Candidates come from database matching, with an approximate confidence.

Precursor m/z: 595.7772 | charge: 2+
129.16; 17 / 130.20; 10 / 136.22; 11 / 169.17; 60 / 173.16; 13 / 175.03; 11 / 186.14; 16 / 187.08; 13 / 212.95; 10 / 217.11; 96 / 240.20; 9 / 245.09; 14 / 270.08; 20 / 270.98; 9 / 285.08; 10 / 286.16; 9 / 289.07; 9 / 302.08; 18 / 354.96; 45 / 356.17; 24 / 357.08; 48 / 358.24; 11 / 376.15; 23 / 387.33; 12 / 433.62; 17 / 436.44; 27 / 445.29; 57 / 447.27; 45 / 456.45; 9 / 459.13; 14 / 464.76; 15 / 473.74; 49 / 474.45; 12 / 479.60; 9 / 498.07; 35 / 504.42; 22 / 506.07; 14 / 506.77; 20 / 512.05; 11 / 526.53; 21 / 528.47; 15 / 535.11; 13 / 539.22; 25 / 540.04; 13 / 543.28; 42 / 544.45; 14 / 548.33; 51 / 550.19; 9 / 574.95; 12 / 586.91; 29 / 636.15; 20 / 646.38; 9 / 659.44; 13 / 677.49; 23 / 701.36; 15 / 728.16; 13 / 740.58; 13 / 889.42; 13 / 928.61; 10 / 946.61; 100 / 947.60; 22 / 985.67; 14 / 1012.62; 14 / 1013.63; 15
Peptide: IMGPDETASNR
How sure: high, 99%
Alternatives: none in contention
Chemical formula: C47H79N15O19S
Share of listed intensity explained: 41%
Backbone bonds with an ion: 9 of 10
Neutral mass: 1189.540 Da
Fragment ions:
129.16; 17 "?" / 130.20; 10 "?" / 136.22; 11 "?" / 169.17; 60 "?" / 173.16; 13 "?" / 175.03; 11 "y1" / 186.14; 16 "?" / 187.08; 13 "?" / 212.95; 10 "?" / 217.11; 96 "a2" / 240.20; 9 "?" / 245.09; 14 "b2" / 270.08; 20 "?" / 270.98; 9 "?" / 285.08; 10 "?" / 286.16; 9 "?" / 289.07; 9 "y2" / 302.08; 18 "b3" / 354.96; 45 "?" / 356.17; 24 "?" / 357.08; 48 "?" / 358.24; 11 "?" / 376.15; 23 "y3" / 387.33; 12 "?" / 433.62; 17 "?" / 436.44; 27 "?" / 445.29; 57 "y8++" / 447.27; 45 "y4" / 456.45; 9 "?" / 459.13; 14 "?" / 464.76; 15 "?" / 473.74; 49 "y9++" / 474.45; 12 "?" / 479.60; 9 "?" / 498.07; 35 "?" / 504.42; 22 "?" / 506.07; 14 "?" / 506.77; 20 "?" / 512.05; 11 "?" / 526.53; 21 "?" / 528.47; 15 "?" / 535.11; 13 "?" / 539.22; 25 "y10++" / 540.04; 13 "?" / 543.28; 42 "?" / 544.45; 14 "?" / 548.33; 51 "y5" / 550.19; 9 "?" / 574.95; 12 "?" / 586.91; 29 "parent-H2O++" / 636.15; 20 "?" / 646.38; 9 "?" / 659.44; 13 "?" / 677.49; 23 "y6" / 701.36; 15 "?" / 728.16; 13 "?" / 740.58; 13 "?" / 889.42; 13 "y8" / 928.61; 10 "?" / 946.61; 100 "y9" / 947.60; 22 "y9 isotope" / 985.67; 14 "?" / 1012.62; 14 "?" / 1013.63; 15 "?"

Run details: The biological source of the sample is Methylorubrum extorquens PA1. Sample conditions: strain: PA1; material: bacterial cells. Proteolysis: trypsin. Fragmentation by HCD; spectra measured on Orbitrap Fusion. The fragment scans are low resolution (about ±0.5 m/z).